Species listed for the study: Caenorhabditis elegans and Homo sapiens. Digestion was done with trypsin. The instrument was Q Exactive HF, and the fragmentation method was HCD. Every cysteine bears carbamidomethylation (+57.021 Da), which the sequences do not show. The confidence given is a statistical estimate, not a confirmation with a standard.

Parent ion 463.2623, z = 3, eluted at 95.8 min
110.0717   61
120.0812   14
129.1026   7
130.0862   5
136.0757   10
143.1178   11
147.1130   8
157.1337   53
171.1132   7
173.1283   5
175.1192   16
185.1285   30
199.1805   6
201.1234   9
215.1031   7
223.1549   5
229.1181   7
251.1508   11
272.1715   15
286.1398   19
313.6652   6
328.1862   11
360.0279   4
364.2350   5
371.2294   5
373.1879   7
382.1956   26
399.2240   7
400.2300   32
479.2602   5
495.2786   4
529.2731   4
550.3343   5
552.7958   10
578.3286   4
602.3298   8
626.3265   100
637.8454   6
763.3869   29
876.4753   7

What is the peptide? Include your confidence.
LAVDLLHPEPQR
ID confidence: 99%

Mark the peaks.
626.33: y5+, 110.07: imm H, 157.13: a2+, 400.23: y3+, 185.13: b2+, 763.39: y6+, 382.20: y6++, 286.14: internal AVD, 175.12: y1+, 328.19: internal VDL, 251.15: internal LH, 143.12: internal AV-CO, 552.80: y9++, 201.12: internal DL-CO, 602.33: y10++, 399.22: b4+, 215.10: internal VD, 876.48: y7+, 171.11: internal AV, 373.19: y6-H2O++, 229.12: internal DL, 313.67: y5++, 637.85: y11++, 371.23: a4+, 479.26: internal DLLH, 364.24: internal LLH, 223.15: internal LH-CO, 495.28: y8++, 529.27: y4+

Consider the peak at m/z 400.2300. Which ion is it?
The signal at m/z 400.2300 corresponds to y3+, namely the last 3 residues (PQR), charge 1+.